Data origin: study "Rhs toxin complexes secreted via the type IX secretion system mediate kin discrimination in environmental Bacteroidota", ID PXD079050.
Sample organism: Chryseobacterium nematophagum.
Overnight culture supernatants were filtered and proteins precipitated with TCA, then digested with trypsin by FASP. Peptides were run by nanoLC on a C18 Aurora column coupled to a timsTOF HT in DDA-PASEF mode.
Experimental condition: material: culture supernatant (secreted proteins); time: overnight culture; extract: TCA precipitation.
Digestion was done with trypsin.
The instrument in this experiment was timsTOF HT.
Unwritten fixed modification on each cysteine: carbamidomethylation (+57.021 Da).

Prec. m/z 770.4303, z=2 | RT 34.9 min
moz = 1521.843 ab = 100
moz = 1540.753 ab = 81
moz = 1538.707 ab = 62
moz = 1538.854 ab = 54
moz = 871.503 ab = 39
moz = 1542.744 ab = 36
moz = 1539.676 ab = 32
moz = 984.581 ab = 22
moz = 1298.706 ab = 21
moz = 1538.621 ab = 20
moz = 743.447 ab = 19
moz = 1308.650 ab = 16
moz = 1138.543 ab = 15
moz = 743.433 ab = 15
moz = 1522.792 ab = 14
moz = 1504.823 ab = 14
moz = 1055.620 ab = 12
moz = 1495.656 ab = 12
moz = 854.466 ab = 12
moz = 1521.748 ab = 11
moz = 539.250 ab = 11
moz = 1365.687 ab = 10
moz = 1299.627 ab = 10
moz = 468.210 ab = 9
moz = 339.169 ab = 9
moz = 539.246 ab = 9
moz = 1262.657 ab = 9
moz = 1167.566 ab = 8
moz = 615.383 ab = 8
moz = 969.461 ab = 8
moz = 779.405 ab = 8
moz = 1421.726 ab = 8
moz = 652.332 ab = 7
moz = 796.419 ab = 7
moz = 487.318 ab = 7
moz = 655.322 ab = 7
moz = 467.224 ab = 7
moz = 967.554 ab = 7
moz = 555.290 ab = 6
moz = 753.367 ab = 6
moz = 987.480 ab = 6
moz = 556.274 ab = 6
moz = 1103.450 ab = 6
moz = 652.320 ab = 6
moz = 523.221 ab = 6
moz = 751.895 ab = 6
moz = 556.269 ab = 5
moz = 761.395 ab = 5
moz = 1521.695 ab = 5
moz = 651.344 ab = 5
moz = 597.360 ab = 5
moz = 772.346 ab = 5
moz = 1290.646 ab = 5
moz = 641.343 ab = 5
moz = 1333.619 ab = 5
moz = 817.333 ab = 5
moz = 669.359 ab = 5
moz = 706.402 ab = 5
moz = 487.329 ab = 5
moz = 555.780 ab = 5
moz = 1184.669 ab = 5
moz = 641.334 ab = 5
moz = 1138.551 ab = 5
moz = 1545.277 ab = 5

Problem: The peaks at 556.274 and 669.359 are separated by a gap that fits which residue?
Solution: For a gap of 113.085, the match is leucine or isoleucine (L/I), with residue mass 113.084.

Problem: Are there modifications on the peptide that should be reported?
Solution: No modifications to list.

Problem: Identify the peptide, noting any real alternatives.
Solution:
1) QLNEALQQQNLIK (99%)

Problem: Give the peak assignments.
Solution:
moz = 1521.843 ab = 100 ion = none
moz = 1540.753 ab = 81 ion = none
moz = 1538.707 ab = 62 ion = none
moz = 1538.854 ab = 54 ion = none
moz = 871.503 ab = 39 ion = y7
moz = 1542.744 ab = 36 ion = none
moz = 1539.676 ab = 32 ion = none
moz = 984.581 ab = 22 ion = y8
moz = 1298.706 ab = 21 ion = y11
moz = 1538.621 ab = 20 ion = none
moz = 743.447 ab = 19 ion = y6
moz = 1308.650 ab = 16 ion = none
moz = 1138.543 ab = 15 ion = none
moz = 743.433 ab = 15 ion = none
moz = 1522.792 ab = 14 ion = none
moz = 1504.823 ab = 14 ion = none
moz = 1055.620 ab = 12 ion = y9
moz = 1495.656 ab = 12 ion = none
moz = 854.466 ab = 12 ion = y7-NH3
moz = 1521.748 ab = 11 ion = none
moz = 539.250 ab = 11 ion = none
moz = 1365.687 ab = 10 ion = none
moz = 1299.627 ab = 10 ion = none
moz = 468.210 ab = 9 ion = b4-NH3
moz = 339.169 ab = 9 ion = b3-NH3
moz = 539.246 ab = 9 ion = b5-NH3
moz = 1262.657 ab = 9 ion = b11-H2O
moz = 1167.566 ab = 8 ion = b10
moz = 615.383 ab = 8 ion = y5
moz = 969.461 ab = 8 ion = none
moz = 779.405 ab = 8 ion = b7-H2O
moz = 1421.726 ab = 8 ion = none
moz = 652.332 ab = 7 ion = b6-NH3
moz = 796.419 ab = 7 ion = none
moz = 487.318 ab = 7 ion = none
moz = 655.322 ab = 7 ion = none
moz = 467.224 ab = 7 ion = b4-H2O
moz = 967.554 ab = 7 ion = y8-NH3
moz = 555.290 ab = 6 ion = none
moz = 753.367 ab = 6 ion = none
moz = 987.480 ab = 6 ion = none
moz = 556.274 ab = 6 ion = b5
moz = 1103.450 ab = 6 ion = none
moz = 652.320 ab = 6 ion = none
moz = 523.221 ab = 6 ion = none
moz = 751.895 ab = 6 ion = none
moz = 556.269 ab = 5 ion = none
moz = 761.395 ab = 5 ion = none
moz = 1521.695 ab = 5 ion = none
moz = 651.344 ab = 5 ion = b6-H2O
moz = 597.360 ab = 5 ion = none
moz = 772.346 ab = 5 ion = none
moz = 1290.646 ab = 5 ion = none
moz = 641.343 ab = 5 ion = y11-NH3^2+
moz = 1333.619 ab = 5 ion = none
moz = 817.333 ab = 5 ion = none
moz = 669.359 ab = 5 ion = b6
moz = 706.402 ab = 5 ion = y12^2+
moz = 487.329 ab = 5 ion = y4
moz = 555.780 ab = 5 ion = none
moz = 1184.669 ab = 5 ion = y10
moz = 641.334 ab = 5 ion = none
moz = 1138.551 ab = 5 ion = none
moz = 1545.277 ab = 5 ion = none